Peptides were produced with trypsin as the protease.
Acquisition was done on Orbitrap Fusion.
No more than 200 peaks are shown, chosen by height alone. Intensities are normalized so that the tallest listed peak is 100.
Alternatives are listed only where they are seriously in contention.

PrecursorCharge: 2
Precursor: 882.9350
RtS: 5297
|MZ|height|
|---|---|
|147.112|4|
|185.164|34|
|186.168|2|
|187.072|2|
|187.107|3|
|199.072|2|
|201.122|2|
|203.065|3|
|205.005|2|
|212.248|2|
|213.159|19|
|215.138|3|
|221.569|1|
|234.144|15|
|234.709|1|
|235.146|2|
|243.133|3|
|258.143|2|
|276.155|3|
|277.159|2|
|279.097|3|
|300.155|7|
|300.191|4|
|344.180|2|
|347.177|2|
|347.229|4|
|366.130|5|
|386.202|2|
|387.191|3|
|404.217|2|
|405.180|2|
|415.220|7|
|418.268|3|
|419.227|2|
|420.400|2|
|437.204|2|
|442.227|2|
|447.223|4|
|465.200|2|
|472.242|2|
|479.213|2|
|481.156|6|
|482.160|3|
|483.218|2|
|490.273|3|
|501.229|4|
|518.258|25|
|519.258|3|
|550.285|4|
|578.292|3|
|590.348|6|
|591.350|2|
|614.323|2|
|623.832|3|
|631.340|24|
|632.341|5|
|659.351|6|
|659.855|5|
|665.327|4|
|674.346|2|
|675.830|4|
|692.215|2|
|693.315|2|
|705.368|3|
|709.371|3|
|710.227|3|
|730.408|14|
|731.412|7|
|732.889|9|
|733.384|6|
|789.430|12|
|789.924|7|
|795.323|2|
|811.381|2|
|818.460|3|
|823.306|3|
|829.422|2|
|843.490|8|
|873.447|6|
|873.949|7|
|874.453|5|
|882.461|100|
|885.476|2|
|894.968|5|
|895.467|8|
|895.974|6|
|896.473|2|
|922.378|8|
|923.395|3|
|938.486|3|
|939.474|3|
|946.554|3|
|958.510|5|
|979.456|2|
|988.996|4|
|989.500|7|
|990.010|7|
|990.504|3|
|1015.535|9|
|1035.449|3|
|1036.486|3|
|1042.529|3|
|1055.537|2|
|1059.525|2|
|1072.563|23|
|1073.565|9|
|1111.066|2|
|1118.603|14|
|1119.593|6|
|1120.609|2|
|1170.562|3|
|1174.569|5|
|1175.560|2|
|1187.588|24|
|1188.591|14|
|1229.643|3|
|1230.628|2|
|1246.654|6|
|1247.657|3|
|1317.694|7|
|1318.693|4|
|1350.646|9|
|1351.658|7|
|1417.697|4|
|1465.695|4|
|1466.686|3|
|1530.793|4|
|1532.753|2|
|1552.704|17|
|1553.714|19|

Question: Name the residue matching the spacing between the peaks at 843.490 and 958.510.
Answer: That is a gap of 115.020, so it matches aspartate (D) (residue mass 115.027).

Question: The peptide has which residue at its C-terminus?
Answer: Lysine, symbol K.

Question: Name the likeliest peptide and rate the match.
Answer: IVSDYDGGDIVLNQEK, confident

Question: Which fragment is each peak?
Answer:
147.112 → y1
185.164 → a2
186.168 → a2 isotope
187.107 → internal VS
203.065 → internal SD
213.159 → b2
258.143 → y2-H2O
276.155 → y2
279.097 → internal DY
300.191 → b3
366.130 → internal SDY
386.202 → y3-H2O
387.191 → y3-NH3
404.217 → y3
415.220 → b4
465.200 → internal VSDY
481.156 → internal SDYD
482.160 → internal SDYD isotope
501.229 → y4-NH3
518.258 → y4
519.258 → y4 isotope
550.285 → a5
578.292 → b5
614.323 → y5-NH3
631.340 → y5
632.341 → y5 isotope
675.830 → y12^2
693.315 → b6
730.408 → y6
731.412 → y6 isotope
843.490 → y7
922.378 → b9
958.510 → y8
1015.535 → y9
1035.449 → b10
1055.537 → y10-NH3
1072.563 → y10
1073.565 → y10 isotope
1170.562 → y11-NH3
1187.588 → y11
1188.591 → y11 isotope
1350.646 → y12
1351.658 → y12 isotope
1465.695 → y13
1552.704 → y14
1553.714 → y14 isotope
Probable co-eluting peptide: ADIFAQGDKIDATAISK, 2+, precursor 882.46. Ions: b2 187.072, y2 234.144, b3 300.155, y3 347.229, y4 418.268, b4 447.223, y6 590.348, y8 818.460, y9 946.554, y11 1118.603, b11 1174.569, y12 1246.654, y13 1317.694, b14 1417.697